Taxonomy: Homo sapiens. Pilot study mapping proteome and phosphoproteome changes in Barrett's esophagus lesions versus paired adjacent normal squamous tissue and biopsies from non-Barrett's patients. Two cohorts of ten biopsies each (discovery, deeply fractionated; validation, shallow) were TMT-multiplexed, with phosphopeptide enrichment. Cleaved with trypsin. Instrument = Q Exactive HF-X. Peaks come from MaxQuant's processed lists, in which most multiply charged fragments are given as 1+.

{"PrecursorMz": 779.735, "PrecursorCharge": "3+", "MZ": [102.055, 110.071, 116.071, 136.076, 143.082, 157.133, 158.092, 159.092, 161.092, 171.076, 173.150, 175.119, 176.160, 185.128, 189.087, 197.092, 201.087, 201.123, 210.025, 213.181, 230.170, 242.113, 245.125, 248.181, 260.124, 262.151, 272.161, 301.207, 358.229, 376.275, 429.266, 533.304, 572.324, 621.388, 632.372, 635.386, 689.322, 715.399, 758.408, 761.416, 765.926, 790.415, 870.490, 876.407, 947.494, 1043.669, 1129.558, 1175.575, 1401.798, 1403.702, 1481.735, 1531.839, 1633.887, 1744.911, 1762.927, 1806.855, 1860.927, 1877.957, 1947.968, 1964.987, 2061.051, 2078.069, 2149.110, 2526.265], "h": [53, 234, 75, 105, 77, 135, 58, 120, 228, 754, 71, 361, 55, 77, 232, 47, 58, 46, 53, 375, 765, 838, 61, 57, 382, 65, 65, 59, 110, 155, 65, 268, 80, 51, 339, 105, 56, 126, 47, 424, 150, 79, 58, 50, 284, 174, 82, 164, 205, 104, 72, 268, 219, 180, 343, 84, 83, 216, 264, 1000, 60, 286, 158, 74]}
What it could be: {"TSALSDETK(+229.16)NNWEVSALSR": "99%"}
Modifications: a TMT 6/10/11-plex tag on K9; Formula: C96[13C]4H162N27[15N]O36; Calculated monoisotopic mass: 2336.1811 Da; Matched intensity: 72%; Bonds covered: 13 of 18; Observed mass: 2336.183 Da; Order not shown by the fragments: T1-S2, T8-K9, S15-L17
Ions assigned: immonium E at 102.055, int. AL-CO at 157.133, y1-NH3+ at 158.092, immonium W at 159.092, a2+ at 161.092, b2-H2O+ at 171.076, y1+ at 175.119, int. AL at 185.128, b2+ at 189.087, int. LS at 201.123, tag ion at 230.170, b3-H2O+ at 242.113, y2-NH3+ at 245.125, b3+ at 260.124, y2+ at 262.151, int. SAL at 272.161, y5+ at 533.304, y6+ at 632.372, y11-NH3++ at 758.408, y7+ at 761.416, y8+ at 947.494, y10+ at 1175.575, y12+ at 1633.887, y13-H2O+ at 1744.911, y13+ at 1762.927, y14-NH3+ at 1860.927, y14+ at 1877.957, y15-NH3+ at 1947.968, y15+ at 1964.987, y16-NH3+ at 2061.051, y16+ at 2078.069, y17+ at 2149.110